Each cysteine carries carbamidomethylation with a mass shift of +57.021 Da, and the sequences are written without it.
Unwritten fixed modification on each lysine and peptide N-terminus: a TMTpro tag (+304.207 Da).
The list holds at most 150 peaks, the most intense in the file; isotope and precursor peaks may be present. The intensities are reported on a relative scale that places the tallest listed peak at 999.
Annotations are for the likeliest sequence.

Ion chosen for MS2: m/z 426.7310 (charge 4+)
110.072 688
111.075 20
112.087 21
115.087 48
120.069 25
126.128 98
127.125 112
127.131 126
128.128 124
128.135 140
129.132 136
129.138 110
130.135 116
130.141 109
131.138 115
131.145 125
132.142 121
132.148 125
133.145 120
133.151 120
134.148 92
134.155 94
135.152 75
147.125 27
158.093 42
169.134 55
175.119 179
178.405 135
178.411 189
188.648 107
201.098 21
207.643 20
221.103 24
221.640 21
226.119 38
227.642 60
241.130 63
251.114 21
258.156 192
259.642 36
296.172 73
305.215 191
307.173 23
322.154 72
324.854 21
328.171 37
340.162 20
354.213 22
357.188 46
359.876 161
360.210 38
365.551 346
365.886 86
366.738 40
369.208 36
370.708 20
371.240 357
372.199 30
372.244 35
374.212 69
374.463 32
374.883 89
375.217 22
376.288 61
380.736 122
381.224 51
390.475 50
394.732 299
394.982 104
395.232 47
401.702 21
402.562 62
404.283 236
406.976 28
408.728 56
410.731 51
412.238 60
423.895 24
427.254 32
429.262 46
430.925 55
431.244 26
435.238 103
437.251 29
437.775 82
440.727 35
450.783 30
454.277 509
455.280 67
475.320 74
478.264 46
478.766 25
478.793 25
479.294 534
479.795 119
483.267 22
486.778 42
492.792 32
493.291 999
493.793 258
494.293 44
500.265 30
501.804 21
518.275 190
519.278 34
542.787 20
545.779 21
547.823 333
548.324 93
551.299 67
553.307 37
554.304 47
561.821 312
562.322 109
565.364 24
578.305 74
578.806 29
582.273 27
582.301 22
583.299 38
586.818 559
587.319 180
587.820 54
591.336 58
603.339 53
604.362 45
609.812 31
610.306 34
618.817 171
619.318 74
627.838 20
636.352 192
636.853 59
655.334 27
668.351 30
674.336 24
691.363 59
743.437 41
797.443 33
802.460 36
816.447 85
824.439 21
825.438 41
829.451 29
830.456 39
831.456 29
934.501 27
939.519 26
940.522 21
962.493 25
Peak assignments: 175.119 (y1+ +R) | 322.154 (y2+ +M(+15.99)) | 435.238 (y3+ +L) | 582.273 (y4+ +M(+15.99)) | 404.283 (b1+ +V) | 475.320 (b2+ +A) | 604.362 (b3+ +E) | 380.736 (b4++ +R) | 429.262 (b5++ +P) | 493.291 (b6++ +Q) | 561.821 (b7++ +H) | 374.883 (b7+++) | 423.895 (b8+++ +M(+15.99)) | 158.093 (y1-NH3+) | 258.156 (y2-CH4SO+) | 371.240 (y3-CH4SO+) | 518.275 (y4-CH4SO+) | 655.334 (y5-CH4SO+) | 743.437 (b4-NH3+) | 553.307 (b7-NH3++) | 376.288 (a1+) | 410.731 (precursor-CH4SO++++) | 357.188 (AER internal) | 519.278 (RPQH internal) | 110.072 (imm H) | 112.087 (imm R-NH3) | 305.215 (cleaved tag) | 126.128 (reporter) | 127.125 (reporter) | 127.131 (reporter) | 128.128 (reporter) | 128.135 (reporter) | 129.132 (reporter) | 129.138 (reporter) | 130.135 (reporter) | 130.141 (reporter) | 131.138 (reporter) | 131.145 (reporter) | 132.142 (reporter) | 132.148 (reporter) | 133.145 (reporter) | 133.151 (reporter) | 134.148 (reporter) | 134.155 (reporter) | 135.152 (reporter) | 111.075 (imm H iso1) | 372.244 (y3-CH4SO+ iso1) | 375.217 (b7+++ iso1) | 493.793 (b6++ iso1) | 494.293 (b6++ iso2) | 562.322 (b7++ iso1)
Proposed peptides:
- VAERPQHM(+15.99)LM(+15.99)R, almost certain
Monoisotopic mass: 1702.8932 Da | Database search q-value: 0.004 | From protein: Ribonucleoside-diphosphate reductase large subunit (RRM1, P23921) | Measured neutral mass: 1702.895 Da | Order not fixed by the main ion series: none

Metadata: Taxonomy: Homo sapiens. Sample conditions: strain: HCT116; material: cell lysate; extract: soluble fraction after 48-58 °C heat gradient; multiplexed treatments: water control, O-acetyl-ADP-ribose, ADP-ribose, nicotinamide, NAD, AMP (1 mM each). The protease here was trypsin. Tandem mass spectra were obtained on Orbitrap Fusion Lumos by means of HCD fragmentation.